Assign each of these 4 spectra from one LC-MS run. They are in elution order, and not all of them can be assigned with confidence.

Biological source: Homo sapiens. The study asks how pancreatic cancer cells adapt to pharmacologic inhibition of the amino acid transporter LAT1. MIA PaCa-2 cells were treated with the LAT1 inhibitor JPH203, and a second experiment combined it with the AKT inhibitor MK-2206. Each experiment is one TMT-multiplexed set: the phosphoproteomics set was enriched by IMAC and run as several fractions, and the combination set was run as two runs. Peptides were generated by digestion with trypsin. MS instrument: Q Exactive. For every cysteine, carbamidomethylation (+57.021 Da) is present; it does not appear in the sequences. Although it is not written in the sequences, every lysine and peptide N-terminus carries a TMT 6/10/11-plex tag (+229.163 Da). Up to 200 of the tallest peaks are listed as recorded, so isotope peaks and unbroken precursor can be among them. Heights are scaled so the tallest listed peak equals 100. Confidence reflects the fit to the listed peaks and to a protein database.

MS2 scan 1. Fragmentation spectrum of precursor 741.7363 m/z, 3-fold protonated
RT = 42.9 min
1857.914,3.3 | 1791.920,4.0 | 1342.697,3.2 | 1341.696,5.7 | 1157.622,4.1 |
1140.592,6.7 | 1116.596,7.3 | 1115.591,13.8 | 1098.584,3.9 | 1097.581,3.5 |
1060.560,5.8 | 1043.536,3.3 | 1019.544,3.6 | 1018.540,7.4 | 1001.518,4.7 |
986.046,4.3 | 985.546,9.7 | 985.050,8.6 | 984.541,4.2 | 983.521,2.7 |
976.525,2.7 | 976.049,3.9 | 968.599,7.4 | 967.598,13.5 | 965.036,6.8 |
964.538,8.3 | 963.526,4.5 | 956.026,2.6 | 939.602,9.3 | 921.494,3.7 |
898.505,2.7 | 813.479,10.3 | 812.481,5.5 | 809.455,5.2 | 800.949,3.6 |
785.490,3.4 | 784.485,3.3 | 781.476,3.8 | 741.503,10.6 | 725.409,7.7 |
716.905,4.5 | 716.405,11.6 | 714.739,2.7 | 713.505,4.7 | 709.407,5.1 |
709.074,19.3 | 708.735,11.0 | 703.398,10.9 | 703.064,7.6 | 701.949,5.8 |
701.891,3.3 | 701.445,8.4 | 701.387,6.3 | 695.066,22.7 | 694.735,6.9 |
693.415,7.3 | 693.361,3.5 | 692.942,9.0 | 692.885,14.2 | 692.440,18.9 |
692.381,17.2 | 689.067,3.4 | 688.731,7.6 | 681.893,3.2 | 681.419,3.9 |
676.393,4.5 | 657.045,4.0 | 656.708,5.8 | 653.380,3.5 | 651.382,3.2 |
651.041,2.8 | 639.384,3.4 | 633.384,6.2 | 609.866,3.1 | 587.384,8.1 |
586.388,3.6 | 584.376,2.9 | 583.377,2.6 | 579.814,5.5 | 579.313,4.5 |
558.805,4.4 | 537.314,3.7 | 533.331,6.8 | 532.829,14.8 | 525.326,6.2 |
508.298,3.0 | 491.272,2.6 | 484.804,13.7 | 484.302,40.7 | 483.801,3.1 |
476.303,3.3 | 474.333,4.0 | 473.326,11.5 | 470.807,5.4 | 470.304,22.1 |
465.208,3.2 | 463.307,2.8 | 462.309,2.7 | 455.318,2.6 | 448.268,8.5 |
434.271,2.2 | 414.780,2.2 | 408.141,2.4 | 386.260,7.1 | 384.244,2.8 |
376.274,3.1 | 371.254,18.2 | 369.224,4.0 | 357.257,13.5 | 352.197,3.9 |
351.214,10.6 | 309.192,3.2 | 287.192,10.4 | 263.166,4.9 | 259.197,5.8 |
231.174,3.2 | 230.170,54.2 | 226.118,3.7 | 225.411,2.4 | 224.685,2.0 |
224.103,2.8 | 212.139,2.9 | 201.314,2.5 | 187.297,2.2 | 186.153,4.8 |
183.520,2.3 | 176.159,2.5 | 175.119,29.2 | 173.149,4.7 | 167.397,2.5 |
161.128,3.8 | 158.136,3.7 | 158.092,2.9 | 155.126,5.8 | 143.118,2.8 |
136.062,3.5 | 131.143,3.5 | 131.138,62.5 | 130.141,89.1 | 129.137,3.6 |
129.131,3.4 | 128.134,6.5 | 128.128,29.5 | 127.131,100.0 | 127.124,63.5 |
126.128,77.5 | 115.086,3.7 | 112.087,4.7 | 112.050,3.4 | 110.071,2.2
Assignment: GPKPEPPGSGS[+79.9663]PAPPRR via the M+1 peak [0.98]
Theoretical neutral mass: 2221.1774 Da | Protein: G patch domain-containing protein 8 (GPATCH8, Q9UKJ3)
Assignments: 112.087 (imm R-NH3) | 126.128 (tag reporter) | 127.124 (tag reporter) | 127.131 (tag reporter) | 128.128 (tag reporter) | 128.134 (tag reporter) | 129.131 (tag reporter) | 129.137 (tag reporter) | 130.141 (tag reporter) | 131.138 (tag reporter) | 131.143 (tag reporter) | 158.092 (y1-NH3) | 175.119 (y1) | 230.170 (cleaved tag) | 231.174 (cleaved tag+i) | 259.197 (a1) | 263.166 (y4^2) | 287.192 (b1) | 351.214 (PPR internal) | 371.254 (b3^2) | 384.244 (b2) | 484.302 (b5^2) | 484.804 (b5^2+i) | 508.298 (y4-NH3) | 525.326 (y4) | 532.829 (b6^2) | 533.331 (b6^2+i) | 579.313 (y12-H3PO4^2) | 579.814 (y12-H3PO4^2+i) | 609.866 (b8^2) | 653.380 (b9^2) | 676.393 (y6-NH3) | 681.893 (b10^2) | 693.415 (y6) | 708.735 (precursor-H3PO4^3) | 709.074 (precursor-H3PO4^3+i) | 709.407 (precursor-H3PO4^3+2i) | 713.505 (a3) | 716.405 (b11-H3PO4^2) | 716.905 (b11-H3PO4^2+i) | 939.602 (a5) | 967.598 (b5) | 968.599 (b5+i) | 1060.560 (y11-H3PO4) | 1157.622 (y12-H3PO4)

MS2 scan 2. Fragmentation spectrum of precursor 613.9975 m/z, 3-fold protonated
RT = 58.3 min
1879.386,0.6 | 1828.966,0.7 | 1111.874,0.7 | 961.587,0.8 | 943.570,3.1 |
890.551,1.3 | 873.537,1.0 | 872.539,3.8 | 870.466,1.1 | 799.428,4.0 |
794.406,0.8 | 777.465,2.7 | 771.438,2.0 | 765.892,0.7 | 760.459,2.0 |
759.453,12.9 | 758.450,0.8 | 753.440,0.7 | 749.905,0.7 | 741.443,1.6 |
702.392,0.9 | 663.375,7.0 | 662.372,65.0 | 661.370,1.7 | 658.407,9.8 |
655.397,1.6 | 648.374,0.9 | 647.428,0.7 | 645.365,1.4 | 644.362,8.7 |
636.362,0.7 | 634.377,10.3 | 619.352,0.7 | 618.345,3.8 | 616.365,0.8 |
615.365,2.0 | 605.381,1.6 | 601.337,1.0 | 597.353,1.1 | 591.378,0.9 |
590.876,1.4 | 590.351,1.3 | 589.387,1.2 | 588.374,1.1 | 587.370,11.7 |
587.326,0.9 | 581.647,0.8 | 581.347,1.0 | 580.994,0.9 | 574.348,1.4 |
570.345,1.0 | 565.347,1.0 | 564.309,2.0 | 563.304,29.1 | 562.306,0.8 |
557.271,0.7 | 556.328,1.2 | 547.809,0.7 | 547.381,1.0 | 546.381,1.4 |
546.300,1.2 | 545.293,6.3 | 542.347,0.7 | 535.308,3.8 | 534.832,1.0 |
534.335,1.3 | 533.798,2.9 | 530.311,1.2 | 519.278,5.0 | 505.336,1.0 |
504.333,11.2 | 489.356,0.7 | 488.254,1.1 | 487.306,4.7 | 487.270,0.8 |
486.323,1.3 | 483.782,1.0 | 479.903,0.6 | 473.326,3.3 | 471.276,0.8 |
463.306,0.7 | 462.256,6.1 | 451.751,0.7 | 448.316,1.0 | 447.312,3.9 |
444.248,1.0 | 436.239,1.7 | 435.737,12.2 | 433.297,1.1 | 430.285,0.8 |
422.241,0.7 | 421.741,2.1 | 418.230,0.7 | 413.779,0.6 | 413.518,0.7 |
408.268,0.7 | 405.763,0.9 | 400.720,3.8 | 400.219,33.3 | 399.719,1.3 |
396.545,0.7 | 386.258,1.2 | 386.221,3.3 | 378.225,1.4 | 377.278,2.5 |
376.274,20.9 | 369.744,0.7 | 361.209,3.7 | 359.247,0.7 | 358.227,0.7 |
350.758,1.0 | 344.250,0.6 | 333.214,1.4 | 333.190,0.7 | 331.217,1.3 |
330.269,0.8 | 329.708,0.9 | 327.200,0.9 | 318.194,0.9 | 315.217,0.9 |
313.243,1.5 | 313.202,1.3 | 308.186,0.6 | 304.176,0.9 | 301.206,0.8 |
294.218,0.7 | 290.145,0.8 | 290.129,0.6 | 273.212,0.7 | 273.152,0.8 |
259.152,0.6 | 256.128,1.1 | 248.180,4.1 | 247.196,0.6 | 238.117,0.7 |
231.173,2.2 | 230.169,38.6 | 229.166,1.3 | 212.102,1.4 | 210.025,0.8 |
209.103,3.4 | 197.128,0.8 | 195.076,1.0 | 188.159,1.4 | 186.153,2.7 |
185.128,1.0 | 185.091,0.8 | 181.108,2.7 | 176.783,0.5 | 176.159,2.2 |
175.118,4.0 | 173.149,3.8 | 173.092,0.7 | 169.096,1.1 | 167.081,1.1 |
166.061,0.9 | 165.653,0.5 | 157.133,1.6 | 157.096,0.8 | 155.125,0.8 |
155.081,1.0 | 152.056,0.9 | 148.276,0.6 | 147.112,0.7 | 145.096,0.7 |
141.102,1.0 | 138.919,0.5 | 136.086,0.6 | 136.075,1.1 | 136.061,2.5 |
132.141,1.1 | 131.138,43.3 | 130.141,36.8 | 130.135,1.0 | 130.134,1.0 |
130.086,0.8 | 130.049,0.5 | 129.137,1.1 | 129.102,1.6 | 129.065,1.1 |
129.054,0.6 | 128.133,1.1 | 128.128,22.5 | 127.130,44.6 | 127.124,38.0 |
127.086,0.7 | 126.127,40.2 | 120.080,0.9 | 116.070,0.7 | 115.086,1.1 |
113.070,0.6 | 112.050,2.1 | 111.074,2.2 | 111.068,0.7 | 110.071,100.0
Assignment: MTTVHAIT[+79.9663]ATQK [0.90] / MTTVHAITAT[+79.9663]QK [0.10]
Same sequence; the site is what is uncertain.
Theoretical neutral mass: 1838.9731 Da | Protein: Glyceraldehyde-3-phosphate dehydrogenase (GAPDH, P04406)
Assignments under the best match: 110.071 (imm H) | 111.074 (imm H+i) | 126.127 (tag reporter) | 127.124 (tag reporter) | 127.130 (tag reporter) | 128.128 (tag reporter) | 128.133 (tag reporter) | 129.137 (tag reporter) | 130.134 (tag reporter) | 130.135 (tag reporter) | 130.141 (tag reporter) | 131.138 (tag reporter) | 132.141 (tag reporter+i) | 145.096 (AT-CO internal) | 155.081 (AT-H2O internal) | 157.133 (AI-CO internal) | 173.092 (AT internal) | 181.108 (HA-CO internal) | 185.128 (AI internal) | 209.103 (HA internal) | 230.169 (cleaved tag) | 231.173 (cleaved tag+i) | 329.708 (y4-H2O^2) | 333.214 (a1) | 359.247 (y1-NH3) | 361.209 (b1) | 376.274 (y1) | 377.278 (y1+i) | 400.219 (b5^2) | 400.720 (b5^2+i) | 435.737 (b6^2) | 436.239 (b6^2+i) | 444.248 (b2-H2O) | 462.256 (b2) | 486.323 (y2-H2O) | 487.306 (y2-NH3) | 504.333 (y2) | 505.336 (y2+i) | 533.798 (b8-H3PO4^2) | 535.308 (a3) | 545.293 (b3-H2O) | 546.300 (b3-H2O+i) | 563.304 (b3) | 564.309 (b3+i) | 587.370 (y3-H2O) | 588.374 (y3-H2O+i) | 590.351 (y9-H3PO4^2) | 605.381 (y3) | 634.377 (a4) | 644.362 (b4-H2O) | 645.365 (b4-H2O+i) | 658.407 (y4-H2O) | 662.372 (b4) | 663.375 (b4+i) | 759.453 (y5-H3PO4) | 760.459 (y5-H3PO4+i) | 771.438 (a5) | 799.428 (b5) | 870.466 (b6) | 872.539 (y6-H3PO4) | 873.537 (y6-H3PO4+i) | 943.570 (y7-H3PO4)

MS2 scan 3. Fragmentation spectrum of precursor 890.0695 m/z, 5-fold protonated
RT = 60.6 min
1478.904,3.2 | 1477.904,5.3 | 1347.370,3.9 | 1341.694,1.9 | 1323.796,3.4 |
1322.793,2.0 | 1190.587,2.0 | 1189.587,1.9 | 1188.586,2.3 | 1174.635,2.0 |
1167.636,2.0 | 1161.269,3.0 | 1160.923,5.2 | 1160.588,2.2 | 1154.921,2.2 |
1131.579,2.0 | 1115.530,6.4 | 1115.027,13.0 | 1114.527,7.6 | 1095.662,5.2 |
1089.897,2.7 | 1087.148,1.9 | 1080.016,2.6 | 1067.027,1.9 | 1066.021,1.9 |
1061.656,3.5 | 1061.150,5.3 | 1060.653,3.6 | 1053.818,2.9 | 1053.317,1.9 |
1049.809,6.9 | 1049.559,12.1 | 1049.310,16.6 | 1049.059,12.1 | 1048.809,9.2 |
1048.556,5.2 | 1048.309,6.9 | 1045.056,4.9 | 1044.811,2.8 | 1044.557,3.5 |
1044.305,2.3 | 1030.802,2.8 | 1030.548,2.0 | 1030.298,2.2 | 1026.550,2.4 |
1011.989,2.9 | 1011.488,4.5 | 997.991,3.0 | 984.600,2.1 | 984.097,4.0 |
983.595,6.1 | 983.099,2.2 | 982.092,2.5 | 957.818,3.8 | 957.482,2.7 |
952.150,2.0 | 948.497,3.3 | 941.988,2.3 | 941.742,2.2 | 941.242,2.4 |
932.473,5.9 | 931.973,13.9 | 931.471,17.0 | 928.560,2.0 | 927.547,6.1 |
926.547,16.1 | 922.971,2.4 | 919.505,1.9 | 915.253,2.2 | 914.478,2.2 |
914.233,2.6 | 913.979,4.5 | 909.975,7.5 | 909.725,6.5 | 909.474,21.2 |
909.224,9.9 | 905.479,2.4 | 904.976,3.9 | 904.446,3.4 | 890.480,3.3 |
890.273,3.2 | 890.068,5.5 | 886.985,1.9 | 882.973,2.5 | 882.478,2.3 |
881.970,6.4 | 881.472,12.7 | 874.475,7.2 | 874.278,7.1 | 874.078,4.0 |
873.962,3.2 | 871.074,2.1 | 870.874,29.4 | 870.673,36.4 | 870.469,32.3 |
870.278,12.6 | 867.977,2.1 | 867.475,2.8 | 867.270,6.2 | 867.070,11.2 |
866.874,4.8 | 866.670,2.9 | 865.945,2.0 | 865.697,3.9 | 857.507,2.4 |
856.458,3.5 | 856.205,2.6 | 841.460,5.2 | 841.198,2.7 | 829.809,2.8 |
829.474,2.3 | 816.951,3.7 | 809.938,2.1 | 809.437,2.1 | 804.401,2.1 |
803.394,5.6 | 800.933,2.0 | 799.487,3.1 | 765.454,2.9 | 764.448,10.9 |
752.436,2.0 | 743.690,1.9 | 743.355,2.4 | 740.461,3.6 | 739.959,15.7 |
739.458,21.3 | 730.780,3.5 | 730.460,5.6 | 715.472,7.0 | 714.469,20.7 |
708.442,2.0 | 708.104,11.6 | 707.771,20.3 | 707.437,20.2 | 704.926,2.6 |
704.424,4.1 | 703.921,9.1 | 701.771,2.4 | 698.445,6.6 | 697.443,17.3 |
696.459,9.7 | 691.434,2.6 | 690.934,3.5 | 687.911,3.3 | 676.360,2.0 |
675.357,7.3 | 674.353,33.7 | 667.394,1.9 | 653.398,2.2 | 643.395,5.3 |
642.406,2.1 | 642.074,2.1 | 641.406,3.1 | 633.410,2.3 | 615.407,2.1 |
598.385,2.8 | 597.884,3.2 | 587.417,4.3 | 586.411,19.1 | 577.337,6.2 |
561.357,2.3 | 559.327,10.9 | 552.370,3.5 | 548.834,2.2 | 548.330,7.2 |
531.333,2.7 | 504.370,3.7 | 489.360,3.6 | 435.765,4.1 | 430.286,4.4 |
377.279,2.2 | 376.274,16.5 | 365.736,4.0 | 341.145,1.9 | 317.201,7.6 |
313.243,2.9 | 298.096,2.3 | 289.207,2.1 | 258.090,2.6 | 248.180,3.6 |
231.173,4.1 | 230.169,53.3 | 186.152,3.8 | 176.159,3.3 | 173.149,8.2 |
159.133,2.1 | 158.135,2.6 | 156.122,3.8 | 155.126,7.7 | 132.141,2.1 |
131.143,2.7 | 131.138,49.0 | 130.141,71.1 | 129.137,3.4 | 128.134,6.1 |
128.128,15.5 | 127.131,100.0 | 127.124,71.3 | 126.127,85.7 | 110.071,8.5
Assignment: SLEN[+0.9840]ET[+79.9663]LNKEEDCHSPTSKPPKPDQPLK via the M+1 peak [0.90]
Theoretical neutral mass: 4444.3211 Da | Protein: Eukaryotic translation initiation factor 4B (EIF4B, P23588)
Assignments: 110.071 (imm H) | 126.127 (tag reporter) | 127.124 (tag reporter) | 127.131 (tag reporter) | 128.128 (tag reporter) | 128.134 (tag reporter) | 129.137 (tag reporter) | 130.141 (tag reporter) | 131.138 (tag reporter) | 131.143 (tag reporter) | 132.141 (tag reporter+i) | 230.169 (cleaved tag) | 231.173 (cleaved tag+i) | 289.207 (a1) | 317.201 (b1) | 341.145 (PDQ internal) | 376.274 (y1) | 377.279 (y1+i) | 430.286 (b2) | 489.360 (y2) | 531.333 (a3) | 552.370 (KPP internal) | 559.327 (b3) | 586.411 (y3) | 587.417 (y3+i) | 641.406 (y11^3) | 643.395 (PTSK internal) | 667.394 (PKPD internal) | 674.353 (b4) | 675.357 (b4+i) | 676.360 (b4+2i) | 690.934 (y8^2) | 691.434 (y8^2+i) | 696.459 (y4-H2O) | 697.443 (y4-NH3) | 698.445 (y4-NH3+i) | 707.437 (y13^3) | 707.771 (y13^3+i) | 708.104 (y13^3+2i) | 708.442 (y13^3+3i) | 714.469 (y4) | 715.472 (y4+i) | 730.460 (y9-H2O^2) | 739.458 (y9^2) | 739.959 (y9^2+i) | 740.461 (y9^2+2i) | 764.448 (PPKPD internal) | 765.454 (PPKPD internal+i) | 803.394 (b5) | 804.401 (b5+i) | 870.278 (precursor-H3PO4^5) | 926.547 (y6) | 927.547 (y6+i) | 1060.653 (y13^2) | 1061.150 (y13^2+i) | 1061.656 (y13^2+2i) | 1095.662 (y14-NH3^2) | 1114.527 (b15-H3PO4^2) | 1115.027 (b15-H3PO4^2+i) | 1115.530 (b15-H3PO4^2+2i) | 1477.904 (y9) | 1478.904 (y9+i)

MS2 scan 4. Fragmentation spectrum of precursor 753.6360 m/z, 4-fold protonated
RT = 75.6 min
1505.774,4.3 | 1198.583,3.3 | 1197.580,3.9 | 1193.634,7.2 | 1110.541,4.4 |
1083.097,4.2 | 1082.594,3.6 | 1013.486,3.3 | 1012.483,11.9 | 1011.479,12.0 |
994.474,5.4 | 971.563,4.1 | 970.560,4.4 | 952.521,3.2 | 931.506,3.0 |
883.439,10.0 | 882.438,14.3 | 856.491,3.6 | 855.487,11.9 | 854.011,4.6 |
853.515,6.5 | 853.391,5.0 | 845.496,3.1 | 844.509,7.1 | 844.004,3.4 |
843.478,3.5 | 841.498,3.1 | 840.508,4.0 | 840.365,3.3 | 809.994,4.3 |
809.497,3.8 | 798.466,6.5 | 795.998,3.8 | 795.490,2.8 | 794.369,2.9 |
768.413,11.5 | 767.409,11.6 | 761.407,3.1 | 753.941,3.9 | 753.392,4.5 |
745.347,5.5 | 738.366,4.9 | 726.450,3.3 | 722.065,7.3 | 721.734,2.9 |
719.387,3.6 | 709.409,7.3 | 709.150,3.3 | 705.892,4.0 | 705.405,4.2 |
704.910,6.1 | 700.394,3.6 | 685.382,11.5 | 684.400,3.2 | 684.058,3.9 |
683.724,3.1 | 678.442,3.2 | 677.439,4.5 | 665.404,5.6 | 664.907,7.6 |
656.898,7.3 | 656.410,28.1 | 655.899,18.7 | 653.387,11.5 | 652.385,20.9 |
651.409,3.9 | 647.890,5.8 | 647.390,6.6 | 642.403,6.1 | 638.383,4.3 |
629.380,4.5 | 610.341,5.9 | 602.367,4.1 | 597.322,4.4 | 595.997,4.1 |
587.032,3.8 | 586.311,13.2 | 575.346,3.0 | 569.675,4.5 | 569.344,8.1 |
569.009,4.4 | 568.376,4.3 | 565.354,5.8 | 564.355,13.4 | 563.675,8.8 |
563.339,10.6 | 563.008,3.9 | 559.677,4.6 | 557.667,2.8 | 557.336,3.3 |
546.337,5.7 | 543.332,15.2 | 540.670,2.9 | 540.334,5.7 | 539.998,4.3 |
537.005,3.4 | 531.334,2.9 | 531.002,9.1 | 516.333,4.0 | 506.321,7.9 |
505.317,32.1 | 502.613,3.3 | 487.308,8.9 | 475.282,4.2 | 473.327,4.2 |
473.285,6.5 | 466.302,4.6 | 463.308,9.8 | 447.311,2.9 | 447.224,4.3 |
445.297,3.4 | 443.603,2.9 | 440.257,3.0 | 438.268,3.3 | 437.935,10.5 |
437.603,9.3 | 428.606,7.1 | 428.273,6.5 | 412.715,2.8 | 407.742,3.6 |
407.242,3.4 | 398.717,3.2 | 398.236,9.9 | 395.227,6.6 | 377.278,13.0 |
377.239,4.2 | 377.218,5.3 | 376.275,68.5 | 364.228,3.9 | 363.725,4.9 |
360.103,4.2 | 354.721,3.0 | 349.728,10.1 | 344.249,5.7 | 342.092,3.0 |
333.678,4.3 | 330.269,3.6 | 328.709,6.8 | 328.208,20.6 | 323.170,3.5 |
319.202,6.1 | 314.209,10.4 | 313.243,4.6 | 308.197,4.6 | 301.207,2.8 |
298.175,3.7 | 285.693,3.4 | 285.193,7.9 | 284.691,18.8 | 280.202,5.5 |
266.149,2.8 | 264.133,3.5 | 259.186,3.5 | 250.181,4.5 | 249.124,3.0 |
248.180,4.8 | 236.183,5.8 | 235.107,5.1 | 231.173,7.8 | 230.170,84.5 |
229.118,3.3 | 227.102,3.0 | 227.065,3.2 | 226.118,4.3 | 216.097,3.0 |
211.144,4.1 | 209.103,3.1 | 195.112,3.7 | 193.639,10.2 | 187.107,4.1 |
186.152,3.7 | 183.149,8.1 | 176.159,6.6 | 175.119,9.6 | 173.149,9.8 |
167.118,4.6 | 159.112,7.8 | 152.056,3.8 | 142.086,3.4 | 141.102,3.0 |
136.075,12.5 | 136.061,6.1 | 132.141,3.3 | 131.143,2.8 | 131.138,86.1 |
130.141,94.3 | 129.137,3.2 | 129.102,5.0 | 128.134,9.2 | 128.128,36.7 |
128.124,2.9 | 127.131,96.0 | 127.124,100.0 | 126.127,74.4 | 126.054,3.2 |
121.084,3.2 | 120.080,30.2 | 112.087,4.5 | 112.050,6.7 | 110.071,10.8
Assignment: RLS[+79.9663]SAS[+79.9663]TGKPPLSVEDDFEK via the M+1 peak [0.80] / RLS[+79.9663]SASTGKPPLS[+79.9663]VEDDFEK via the M+1 peak [0.10] / RLS[+79.9663]SAST[+79.9663]GKPPLSVEDDFEK via the M+1 peak [0.05]
Same sequence; the site is what is uncertain.
Assignments under the best match: 112.087 (imm R-NH3) | 120.080 (imm F) | 121.084 (imm F+i) | 126.127 (tag reporter) | 127.124 (tag reporter) | 127.131 (tag reporter) | 128.124 (tag reporter) | 128.128 (tag reporter) | 128.134 (tag reporter) | 129.137 (tag reporter) | 130.141 (tag reporter) | 131.138 (tag reporter) | 131.143 (tag reporter) | 132.141 (tag reporter+i) | 193.639 (b1^2) | 230.170 (cleaved tag) | 231.173 (cleaved tag+i) | 250.181 (b2^2) | 284.691 (b3-H3PO4^2) | 285.193 (b3-H3PO4^2+i) | 285.693 (b3-H3PO4^2+2i) | 298.175 (PLS internal) | 308.197 (PPL internal) | 328.208 (b4-H3PO4^2) | 328.709 (b4-H3PO4^2+i) | 333.678 (b3^2) | 342.092 (EDD-H2O internal) | 360.103 (EDD internal) | 363.725 (b5-H3PO4^2) | 364.228 (b5-H3PO4^2+i) | 376.275 (y1) | 377.278 (y1+i) | 395.227 (PPLS internal) | 412.715 (b5^2) | 447.224 (b6-H3PO4^2) | 487.308 (y2-H2O) | 505.317 (y2) | 506.321 (y2+i) | 516.333 (TGK internal) | 568.376 (b3-H3PO4) | 652.385 (y3) | 653.387 (y3+i) | 726.450 (b5-H3PO4) | 767.409 (y4) | 768.413 (y4+i) | 882.438 (y5) | 883.439 (y5+i) | 1011.479 (y6) | 1012.483 (y6+i) | 1013.486 (y6+2i) | 1110.541 (y7) | 1197.580 (y8) | 1198.583 (y8+i)